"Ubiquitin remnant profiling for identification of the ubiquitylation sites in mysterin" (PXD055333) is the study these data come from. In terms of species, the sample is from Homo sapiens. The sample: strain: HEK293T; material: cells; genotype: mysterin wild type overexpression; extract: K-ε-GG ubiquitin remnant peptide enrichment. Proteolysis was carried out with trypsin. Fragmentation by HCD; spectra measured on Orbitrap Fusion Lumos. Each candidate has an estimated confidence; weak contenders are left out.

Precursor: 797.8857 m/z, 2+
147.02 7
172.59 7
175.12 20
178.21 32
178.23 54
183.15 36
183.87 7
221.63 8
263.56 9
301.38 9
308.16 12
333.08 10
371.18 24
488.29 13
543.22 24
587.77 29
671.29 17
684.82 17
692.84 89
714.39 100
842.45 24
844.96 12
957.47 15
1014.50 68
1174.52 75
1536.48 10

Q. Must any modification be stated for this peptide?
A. Yes, list cyclisation to pyroglutamate on the N-terminus, carbamidomethylation on C5 and a diglycine remnant of ubiquitin on K12.

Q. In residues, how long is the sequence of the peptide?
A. 13 residues.

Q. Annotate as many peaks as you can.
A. y1 +R (175.12); y3 +AK[+114.0429] (488.29); y5 +PE (714.39); y6 +Q (842.45); y7 +D (957.47); y8 +G (1014.50); y9 +C[+57.0215] (1174.52); y9^2 (587.77); y11^2 +PI (692.84); b3 +[-17.0265]-QVP (308.16); C[+57.0215]GD internal (333.08); PIC[+57.0215] internal (371.18); PIC[+57.0215]GD internal (543.22)

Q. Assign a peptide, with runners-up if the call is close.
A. [-17.0265]-QVPIC[+57.0215]GDQPEAK[+114.0429]R
Est. probability: 99%

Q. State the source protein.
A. Metalloreductase STEAP3 (STEAP3, Q658P3), residues 164 to 176.